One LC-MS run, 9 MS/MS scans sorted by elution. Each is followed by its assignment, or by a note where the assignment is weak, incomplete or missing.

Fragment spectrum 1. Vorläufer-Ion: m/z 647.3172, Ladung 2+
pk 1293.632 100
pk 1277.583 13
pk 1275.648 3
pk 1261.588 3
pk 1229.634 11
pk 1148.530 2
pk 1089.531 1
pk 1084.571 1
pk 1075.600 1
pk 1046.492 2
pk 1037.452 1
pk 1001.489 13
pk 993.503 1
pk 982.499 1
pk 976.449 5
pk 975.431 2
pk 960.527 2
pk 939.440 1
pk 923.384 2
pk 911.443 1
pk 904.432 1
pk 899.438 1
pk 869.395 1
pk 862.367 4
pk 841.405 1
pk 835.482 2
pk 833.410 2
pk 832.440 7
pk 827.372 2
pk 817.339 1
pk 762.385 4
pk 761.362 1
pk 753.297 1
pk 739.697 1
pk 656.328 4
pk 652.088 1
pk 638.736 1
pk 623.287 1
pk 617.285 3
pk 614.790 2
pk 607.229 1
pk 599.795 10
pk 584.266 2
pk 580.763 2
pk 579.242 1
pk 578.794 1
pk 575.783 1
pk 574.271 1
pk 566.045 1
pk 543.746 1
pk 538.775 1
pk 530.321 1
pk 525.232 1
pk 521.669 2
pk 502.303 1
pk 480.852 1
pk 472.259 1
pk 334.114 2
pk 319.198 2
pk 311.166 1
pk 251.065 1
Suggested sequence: M(+15.99)ADKDGDLIATK (highly likely, 90%)
Modified residues: oxidation on M1; Molecular formula: C53H92N14O21S; Explained intensity: 49%; Protein match: Calumenin (CALU, O43852); Protein's organism: Homo sapiens; Neutral mass: 1292.620 Da
Peak labels: 319.198 y(3) | 472.259 y(9)-NH3^2 | 574.271 b(11)^2 | 832.440 y(8) | 862.367 b(8) | 911.443 b(9)-CH4SO | 960.527 y(9) | 975.431 b(9) | 1046.492 b(10) | 1293.632 precursor

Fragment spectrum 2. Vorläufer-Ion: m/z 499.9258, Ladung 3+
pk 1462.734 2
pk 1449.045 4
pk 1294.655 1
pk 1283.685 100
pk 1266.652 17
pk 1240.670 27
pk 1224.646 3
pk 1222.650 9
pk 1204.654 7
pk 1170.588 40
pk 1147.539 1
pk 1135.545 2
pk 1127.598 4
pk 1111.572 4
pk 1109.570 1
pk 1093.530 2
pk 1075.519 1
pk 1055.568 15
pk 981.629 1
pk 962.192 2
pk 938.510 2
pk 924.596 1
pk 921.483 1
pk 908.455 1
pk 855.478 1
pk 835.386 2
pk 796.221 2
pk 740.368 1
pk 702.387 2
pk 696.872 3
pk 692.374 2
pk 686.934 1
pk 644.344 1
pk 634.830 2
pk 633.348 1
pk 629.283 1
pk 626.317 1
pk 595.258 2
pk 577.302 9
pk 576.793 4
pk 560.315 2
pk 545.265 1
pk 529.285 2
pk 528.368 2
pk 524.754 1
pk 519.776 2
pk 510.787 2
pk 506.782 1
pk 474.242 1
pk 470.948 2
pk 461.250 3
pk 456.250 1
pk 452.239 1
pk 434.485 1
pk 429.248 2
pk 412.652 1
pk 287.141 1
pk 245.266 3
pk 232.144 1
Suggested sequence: DVYAKDGRVSYPK (less likely, 30%)
Neutral mass: 1496.756 Da
Peak labels: 452.239 y(8)-H2O^2 | 461.250 y(8)^2 | 577.302 b(5) | 633.348 y(11)-H2O^2 | 921.483 y(8) | 1266.652 y(11)-NH3 | 1283.685 y(11)

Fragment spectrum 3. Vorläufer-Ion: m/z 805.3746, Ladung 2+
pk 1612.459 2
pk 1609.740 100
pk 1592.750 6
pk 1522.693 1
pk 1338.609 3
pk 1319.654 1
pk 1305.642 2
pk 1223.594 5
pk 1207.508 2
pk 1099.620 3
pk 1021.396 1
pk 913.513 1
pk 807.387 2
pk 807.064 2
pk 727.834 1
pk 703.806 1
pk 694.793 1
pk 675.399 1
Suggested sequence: VGDDVEFEVSSDRR (about even, 60%)
Neutral mass: 1608.735 Da
Peak labels: 1223.594 y(10) | 1338.609 y(11) | 1609.740 precursor

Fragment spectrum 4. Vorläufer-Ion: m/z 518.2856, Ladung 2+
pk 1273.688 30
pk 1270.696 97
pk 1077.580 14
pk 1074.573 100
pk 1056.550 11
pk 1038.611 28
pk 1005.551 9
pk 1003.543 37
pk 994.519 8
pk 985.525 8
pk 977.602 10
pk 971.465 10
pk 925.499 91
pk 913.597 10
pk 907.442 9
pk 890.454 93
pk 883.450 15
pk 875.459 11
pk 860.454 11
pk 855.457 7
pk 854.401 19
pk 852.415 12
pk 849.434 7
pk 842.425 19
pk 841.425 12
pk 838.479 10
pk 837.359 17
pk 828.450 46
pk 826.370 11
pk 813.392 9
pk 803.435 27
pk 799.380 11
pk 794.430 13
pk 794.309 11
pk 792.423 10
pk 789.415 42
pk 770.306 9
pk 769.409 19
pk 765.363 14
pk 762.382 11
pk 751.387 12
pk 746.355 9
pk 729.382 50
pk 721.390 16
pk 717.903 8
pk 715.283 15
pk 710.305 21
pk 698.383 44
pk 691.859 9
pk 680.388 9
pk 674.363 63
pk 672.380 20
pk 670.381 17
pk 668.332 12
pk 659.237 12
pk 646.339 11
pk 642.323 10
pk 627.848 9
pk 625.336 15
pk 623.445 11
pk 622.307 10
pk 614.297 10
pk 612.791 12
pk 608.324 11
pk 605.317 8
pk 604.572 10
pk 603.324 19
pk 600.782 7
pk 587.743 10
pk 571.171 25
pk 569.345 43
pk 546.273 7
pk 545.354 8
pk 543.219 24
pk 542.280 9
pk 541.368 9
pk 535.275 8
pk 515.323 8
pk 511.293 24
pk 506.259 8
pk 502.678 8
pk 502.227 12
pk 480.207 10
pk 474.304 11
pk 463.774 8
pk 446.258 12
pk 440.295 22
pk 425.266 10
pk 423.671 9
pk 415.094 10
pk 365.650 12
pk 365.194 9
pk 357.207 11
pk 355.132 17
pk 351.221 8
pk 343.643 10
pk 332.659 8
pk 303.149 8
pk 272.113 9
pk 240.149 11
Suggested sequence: SHLRMHVR (highly likely, 90%)
Modified residues: none; Molecular formula: C43H74N18O10S; Explained intensity: 5%; Protein match: Zinc finger protein 555 (ZNF555, Q8NEP9); Protein's organism: Homo sapiens; Neutral mass: 1034.557 Da
Peak labels: 542.280 y(4) | 625.336 b(5) | 698.383 y(5) | 762.382 b(6) | 794.430 y(6)-NH3

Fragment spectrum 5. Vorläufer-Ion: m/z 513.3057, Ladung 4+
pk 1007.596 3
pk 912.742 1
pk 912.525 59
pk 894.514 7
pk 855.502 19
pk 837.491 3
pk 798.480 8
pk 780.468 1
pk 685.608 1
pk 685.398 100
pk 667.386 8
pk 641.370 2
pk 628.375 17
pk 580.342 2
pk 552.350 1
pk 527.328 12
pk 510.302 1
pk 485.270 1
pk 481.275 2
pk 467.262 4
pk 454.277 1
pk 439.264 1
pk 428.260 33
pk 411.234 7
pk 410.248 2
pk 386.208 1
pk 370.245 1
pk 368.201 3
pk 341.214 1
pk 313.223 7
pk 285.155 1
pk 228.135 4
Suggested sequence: LLGGM(+15.99)ALLLLQALPSPLSAR (less likely, 35%)
Neutral mass: 2049.194 Da
Peak labels: 228.135 int(LGG) | 313.223 a(4) | 341.214 b(4) | 428.260 y(4)-H2O | 855.502 y(16)^2 | 894.514 y(9)-NH3 | 912.525 y(18)^2

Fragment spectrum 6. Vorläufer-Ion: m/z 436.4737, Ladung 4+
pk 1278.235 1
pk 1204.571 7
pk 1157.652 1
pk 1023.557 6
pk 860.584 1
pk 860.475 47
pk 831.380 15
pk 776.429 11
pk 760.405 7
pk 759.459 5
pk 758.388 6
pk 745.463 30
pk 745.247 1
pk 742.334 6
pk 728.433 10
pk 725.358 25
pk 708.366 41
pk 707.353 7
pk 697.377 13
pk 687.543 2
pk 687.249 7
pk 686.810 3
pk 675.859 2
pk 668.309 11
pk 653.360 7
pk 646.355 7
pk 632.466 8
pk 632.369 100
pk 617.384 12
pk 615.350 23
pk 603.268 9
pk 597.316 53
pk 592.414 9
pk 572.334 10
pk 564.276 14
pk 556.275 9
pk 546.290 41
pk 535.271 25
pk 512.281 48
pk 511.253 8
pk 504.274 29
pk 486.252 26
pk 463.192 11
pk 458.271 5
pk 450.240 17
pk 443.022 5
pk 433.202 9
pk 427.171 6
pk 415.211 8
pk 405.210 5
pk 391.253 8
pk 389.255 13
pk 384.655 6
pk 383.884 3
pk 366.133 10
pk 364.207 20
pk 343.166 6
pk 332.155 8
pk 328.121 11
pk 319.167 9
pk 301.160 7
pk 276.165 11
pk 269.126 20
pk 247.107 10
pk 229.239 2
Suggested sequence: FKVEESYDLKDTLR (highly likely, 90%)
Modified residues: none; Molecular formula: C78H123N19O26; Explained intensity: 38%; Protein match: Serpin B3 (SERPINB3, P29508); Protein's organism: Homo sapiens; Neutral mass: 1741.866 Da
Peak labels: 366.133 int(SYD) | 389.255 y(3) | 504.274 y(4) | 512.281 y(8)^2 | 556.275 b(9)^2 | 615.350 y(5)-NH3 | 632.369 y(5) | 725.358 y(12)-H2O^2 | 728.433 y(6)-NH3 | 745.463 y(6) | 860.475 y(7) | 1023.557 y(8)

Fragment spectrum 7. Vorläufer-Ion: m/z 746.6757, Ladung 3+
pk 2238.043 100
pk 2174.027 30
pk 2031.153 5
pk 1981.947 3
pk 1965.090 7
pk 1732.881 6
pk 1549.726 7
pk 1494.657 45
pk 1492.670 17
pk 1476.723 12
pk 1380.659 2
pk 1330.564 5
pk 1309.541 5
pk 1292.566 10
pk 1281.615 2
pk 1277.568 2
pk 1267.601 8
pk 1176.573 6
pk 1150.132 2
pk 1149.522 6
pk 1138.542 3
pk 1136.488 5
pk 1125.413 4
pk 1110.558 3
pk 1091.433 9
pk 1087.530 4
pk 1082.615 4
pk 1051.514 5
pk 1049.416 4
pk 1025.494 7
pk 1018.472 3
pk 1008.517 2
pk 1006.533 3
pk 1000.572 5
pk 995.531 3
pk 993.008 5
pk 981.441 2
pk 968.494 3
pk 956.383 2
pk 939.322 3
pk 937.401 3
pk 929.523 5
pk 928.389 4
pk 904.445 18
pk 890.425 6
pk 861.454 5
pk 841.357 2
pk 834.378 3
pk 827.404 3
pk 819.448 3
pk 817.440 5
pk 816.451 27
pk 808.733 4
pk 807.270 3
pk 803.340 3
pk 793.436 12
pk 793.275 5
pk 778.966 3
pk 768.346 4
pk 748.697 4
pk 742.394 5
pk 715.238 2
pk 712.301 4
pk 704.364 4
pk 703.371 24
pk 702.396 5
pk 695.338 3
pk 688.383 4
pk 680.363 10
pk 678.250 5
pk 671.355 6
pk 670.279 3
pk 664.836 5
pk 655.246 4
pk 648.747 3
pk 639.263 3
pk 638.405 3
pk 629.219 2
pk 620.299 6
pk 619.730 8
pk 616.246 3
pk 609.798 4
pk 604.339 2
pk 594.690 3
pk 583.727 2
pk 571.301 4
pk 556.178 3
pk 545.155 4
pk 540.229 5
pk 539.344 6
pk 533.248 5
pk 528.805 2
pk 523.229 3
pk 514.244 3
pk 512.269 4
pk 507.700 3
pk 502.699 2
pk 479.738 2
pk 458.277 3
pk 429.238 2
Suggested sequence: (+42.01)-M(+15.99)DNSGKEAEAM(+15.99)ALLAEAERK (highly likely, 90%)
Modified residues: acetylation on the N-terminus, oxidation on M1 and oxidation on M11; Molecular formula: C90H152N26O36S2; Explained intensity: 15%; Protein match: Alpha-soluble NSF attachment protein (NAPA, P54920); Protein's organism: Homo sapiens; Neutral mass: 2237.005 Da
Peak labels: 545.155 b(5)-H2O | 619.730 b(11)^2 | 655.246 b(12)^2 | 703.371 y(6) | 768.346 b(14)^2 | 816.451 y(7) | 929.523 y(8) | 956.383 b(9)-CH4SO | 1000.572 y(9) | 1091.433 b(10) | 1732.881 y(16)

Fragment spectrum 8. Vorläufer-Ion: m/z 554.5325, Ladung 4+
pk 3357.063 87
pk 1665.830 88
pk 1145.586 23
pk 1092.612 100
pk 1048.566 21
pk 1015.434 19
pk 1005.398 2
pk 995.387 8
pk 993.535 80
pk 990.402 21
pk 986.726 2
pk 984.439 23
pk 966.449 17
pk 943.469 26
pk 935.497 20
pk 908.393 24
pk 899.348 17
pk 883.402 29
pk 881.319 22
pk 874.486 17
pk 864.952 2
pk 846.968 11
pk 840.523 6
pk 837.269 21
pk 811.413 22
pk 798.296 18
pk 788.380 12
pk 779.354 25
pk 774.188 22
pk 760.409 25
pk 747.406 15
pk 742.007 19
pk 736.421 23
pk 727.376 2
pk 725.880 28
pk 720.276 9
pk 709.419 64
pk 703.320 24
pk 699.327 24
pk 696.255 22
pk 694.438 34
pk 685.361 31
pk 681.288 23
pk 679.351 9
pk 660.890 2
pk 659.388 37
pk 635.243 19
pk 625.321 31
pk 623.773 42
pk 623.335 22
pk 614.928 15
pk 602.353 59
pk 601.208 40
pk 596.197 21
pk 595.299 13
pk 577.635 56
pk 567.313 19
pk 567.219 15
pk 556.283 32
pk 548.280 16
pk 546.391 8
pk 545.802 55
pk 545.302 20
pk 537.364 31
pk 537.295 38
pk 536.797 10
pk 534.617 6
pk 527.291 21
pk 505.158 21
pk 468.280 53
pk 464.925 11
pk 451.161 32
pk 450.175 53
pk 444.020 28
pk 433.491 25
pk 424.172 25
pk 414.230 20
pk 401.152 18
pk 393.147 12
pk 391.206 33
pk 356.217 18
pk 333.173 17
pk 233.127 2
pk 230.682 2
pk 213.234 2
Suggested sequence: ANTM(+15.99)SNYTLLPPSLLDHRR (highly likely, 90%)
Modified residues: oxidation on M4; Molecular formula: C95H155N29O30S; Explained intensity: 16%; Protein match: Sulfotransferase 2B1 (SULT2B1, O00204); Protein's organism: Homo sapiens; Neutral mass: 2214.101 Da
Peak labels: 468.280 y(3) | 536.797 y(9)-H2O^2 | 537.295 y(9)-NH3^2 | 545.802 y(9)^2 | 602.353 y(10)^2 | 635.243 b(6) | 679.351 y(5)-NH3 | 709.419 y(12)^2 | 798.296 b(7) | 899.348 b(8)

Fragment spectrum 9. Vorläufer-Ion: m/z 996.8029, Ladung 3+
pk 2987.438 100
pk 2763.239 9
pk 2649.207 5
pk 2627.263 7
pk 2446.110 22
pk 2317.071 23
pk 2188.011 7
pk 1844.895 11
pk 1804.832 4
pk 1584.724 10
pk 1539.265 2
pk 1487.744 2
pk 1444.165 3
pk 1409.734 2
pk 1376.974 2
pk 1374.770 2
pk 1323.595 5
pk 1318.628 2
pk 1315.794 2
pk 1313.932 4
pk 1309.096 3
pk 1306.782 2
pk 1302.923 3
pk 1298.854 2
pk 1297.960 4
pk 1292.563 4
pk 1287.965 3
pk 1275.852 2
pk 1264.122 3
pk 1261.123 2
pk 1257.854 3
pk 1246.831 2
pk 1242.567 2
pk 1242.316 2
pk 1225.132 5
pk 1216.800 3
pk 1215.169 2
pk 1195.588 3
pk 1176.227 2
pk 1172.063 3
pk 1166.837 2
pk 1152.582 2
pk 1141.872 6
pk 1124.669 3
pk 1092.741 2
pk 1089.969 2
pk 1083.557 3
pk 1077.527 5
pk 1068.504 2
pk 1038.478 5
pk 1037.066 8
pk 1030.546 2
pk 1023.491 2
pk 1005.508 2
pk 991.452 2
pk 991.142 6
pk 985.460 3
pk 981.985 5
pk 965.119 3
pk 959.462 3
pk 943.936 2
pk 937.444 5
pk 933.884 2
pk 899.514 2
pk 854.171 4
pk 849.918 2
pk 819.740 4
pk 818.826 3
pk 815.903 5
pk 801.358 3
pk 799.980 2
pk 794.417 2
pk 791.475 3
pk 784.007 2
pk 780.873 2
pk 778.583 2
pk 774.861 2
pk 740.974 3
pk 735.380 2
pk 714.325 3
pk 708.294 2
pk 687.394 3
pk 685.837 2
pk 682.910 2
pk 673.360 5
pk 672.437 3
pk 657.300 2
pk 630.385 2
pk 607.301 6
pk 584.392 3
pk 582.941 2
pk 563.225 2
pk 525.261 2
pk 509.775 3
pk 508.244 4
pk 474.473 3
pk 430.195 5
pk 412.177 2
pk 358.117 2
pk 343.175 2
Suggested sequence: NLDSLEEDLDFLRDQFTTTEVNM(+15.99)AR (highly likely, 90%)
Modified residues: oxidation on M23; Molecular formula: C126H198N34O48S; Explained intensity: 24%; Protein match: Prefoldin subunit 3 (VBP1, P61758); Protein's organism: Homo sapiens; Neutral mass: 2987.387 Da
Peak labels: 412.177 b(4)-H2O | 430.195 b(4) | 525.261 b(5)-H2O | 657.300 y(11)^2 | 780.873 b(13)^2 | 801.358 b(7) | 937.444 y(8) | 991.142 precursor-NH3^3 | 1038.478 y(9) | 1068.504 b(18)-NH3^2 | 1323.595 y(22)^2 | 1584.724 y(13) | 1844.895 y(15) | 2188.011 y(18) | 2317.071 y(19) | 2446.110 y(20)

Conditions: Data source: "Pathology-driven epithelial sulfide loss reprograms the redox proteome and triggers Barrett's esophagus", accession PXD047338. This one is from Homo sapiens. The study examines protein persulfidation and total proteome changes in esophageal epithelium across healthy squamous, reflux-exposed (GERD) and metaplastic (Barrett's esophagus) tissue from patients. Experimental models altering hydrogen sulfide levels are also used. The sample: material: esophageal biopsy. The proteins underwent trypsin digestion. Data were collected on timsTOF Pro 2.